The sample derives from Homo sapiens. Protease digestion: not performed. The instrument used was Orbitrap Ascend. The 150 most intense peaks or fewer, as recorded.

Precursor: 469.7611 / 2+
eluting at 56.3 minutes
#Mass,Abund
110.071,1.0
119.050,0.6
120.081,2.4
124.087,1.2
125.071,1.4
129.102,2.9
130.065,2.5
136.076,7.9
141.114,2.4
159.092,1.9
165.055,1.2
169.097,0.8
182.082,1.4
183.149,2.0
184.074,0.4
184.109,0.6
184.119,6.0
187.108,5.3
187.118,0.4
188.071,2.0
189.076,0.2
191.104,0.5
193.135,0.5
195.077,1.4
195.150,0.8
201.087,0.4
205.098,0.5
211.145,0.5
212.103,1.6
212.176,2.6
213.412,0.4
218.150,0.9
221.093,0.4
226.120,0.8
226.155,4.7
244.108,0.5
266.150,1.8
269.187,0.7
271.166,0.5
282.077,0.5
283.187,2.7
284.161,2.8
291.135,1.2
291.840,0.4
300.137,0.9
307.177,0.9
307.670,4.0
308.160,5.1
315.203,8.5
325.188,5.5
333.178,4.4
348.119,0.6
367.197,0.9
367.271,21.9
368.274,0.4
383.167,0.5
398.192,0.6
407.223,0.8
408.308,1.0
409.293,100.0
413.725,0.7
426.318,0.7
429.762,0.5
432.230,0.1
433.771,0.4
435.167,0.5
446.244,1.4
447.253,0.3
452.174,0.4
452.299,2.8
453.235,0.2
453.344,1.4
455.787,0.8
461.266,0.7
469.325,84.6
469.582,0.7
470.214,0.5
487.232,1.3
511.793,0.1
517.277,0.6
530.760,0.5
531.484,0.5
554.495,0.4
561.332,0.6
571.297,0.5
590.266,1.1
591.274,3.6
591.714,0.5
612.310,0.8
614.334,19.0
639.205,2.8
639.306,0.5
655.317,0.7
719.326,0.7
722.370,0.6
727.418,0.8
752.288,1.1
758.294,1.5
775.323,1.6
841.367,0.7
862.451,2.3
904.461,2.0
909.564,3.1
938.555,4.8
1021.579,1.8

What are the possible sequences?
NPIPAMPKA
How sure: very strong

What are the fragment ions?
184.109 -> a2; 195.077 -> b2-NH3; 212.103 -> b2; 218.150 -> y2; 307.177 -> b3-H2O; 307.670 -> y6^2; 308.160 -> b3-NH3; 315.203 -> y3; 325.188 -> b3; 446.244 -> y4; 517.277 -> y5; 614.334 -> y6; 727.418 -> y7

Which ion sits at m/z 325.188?
m/z 325.188 is identified as b3, representing the first 3 residues (NPI), charge 1+.

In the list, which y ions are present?
y2, y3, y4, y5, y6 and y7.

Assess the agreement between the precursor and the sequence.
Taking 469.7600 as the calculated m/z, the error equals +2.3 ppm.

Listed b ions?
b2 and b3.